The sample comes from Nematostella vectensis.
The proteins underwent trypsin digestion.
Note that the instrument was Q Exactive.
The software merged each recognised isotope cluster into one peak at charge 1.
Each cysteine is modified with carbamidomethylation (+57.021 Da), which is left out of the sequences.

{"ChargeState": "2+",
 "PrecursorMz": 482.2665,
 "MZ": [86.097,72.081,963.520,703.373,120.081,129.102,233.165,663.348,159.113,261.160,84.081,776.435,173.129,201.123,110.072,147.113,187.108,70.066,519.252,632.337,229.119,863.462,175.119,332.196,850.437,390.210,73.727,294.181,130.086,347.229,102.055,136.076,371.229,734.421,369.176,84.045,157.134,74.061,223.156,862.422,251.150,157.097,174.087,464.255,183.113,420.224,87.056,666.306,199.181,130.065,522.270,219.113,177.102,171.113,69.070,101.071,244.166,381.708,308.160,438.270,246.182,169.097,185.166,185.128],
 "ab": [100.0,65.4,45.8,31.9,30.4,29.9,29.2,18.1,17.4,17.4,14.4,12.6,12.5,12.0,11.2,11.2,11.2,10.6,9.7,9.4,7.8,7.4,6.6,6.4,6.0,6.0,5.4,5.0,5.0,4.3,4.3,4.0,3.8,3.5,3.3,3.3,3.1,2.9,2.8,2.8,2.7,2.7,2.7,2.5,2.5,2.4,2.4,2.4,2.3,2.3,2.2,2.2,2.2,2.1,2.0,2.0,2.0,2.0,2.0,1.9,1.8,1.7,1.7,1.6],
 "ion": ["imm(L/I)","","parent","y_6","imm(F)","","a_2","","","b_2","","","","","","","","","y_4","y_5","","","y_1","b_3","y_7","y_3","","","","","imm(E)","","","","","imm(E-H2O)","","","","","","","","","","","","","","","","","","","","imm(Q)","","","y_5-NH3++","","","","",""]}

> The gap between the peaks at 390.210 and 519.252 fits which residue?
The separation is 129.042, consistent with glutamate (E) at residue mass 129.043.

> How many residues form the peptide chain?
It contains 8 residues.

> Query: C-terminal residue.
R, arginine.

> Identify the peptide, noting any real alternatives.
1. IFAIESQR	very strong, 99%

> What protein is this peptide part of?
Dynein heavy chain, cytoplasmic (NEMVEDRAFT_v1g241316, A7RXA1), residues 723 to 730.

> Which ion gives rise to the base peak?
The peak at m/z 86.097 comes from imm(L/I), that is, the immonium ion of leucine or isoleucine.